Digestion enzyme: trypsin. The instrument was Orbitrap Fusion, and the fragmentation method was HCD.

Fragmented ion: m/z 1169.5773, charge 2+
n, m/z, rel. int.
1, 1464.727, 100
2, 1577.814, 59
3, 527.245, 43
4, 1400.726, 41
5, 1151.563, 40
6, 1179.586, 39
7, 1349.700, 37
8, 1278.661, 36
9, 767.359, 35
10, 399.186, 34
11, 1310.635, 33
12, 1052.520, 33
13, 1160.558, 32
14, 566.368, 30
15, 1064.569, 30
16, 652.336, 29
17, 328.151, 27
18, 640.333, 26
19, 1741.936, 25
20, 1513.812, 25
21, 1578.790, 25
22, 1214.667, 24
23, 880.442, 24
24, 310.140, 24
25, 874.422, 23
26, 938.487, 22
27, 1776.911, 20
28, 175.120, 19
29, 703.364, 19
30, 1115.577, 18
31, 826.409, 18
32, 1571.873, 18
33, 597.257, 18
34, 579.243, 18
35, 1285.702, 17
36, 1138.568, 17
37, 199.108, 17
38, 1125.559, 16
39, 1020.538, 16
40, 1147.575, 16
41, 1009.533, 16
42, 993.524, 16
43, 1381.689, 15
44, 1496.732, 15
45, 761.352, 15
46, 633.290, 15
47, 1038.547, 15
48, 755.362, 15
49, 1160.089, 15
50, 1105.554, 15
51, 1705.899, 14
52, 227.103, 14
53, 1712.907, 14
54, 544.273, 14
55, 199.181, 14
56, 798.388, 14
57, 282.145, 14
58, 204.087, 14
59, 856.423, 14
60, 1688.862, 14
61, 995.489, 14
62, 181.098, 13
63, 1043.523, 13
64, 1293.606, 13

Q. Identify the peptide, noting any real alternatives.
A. YAPTEAQLN[+0.9840]AVDALIDSM[+15.9949]SLAK (0.99)

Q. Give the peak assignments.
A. 652.336: y6 | 767.359: y7 | 880.442: y8 | 993.524: y9 | 1064.569: y10 | 1179.586: y11 | 1278.661: y12 | 1349.700: y13 | 1464.727: y14 | 1577.814: y15 | 1776.911: y17 | 1052.520: y20(2+) | 633.290: b6 | 761.352: b7 | 874.422: b8 | 703.364: y7-64 | 1214.667: y12-64 | 1285.702: y13-64 | 1400.726: y14-64 | 1513.812: y15-64 | 1688.862: y16-17 | 1712.907: y17-64 | 995.489: y19-17(2+) | 1043.523: y20-18(2+) | 856.423: b8-18 | 1160.558: p-18(2+) | 181.098: internal-PT-18 | 199.108: internal-PT | 310.140: internal-PTE-18 | 328.151: internal-PTE | 399.186: internal-APTE | 527.245: internal-PTEAQ | 640.333: internal-PTEAQL

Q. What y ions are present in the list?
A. y6, y7, y8, y9, y10, y11, y12, y13, y14, y15, y17 and y20.

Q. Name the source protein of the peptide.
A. X-ray repair cross-complementing protein 5 (XRCC5, P13010), residues 444 to 465.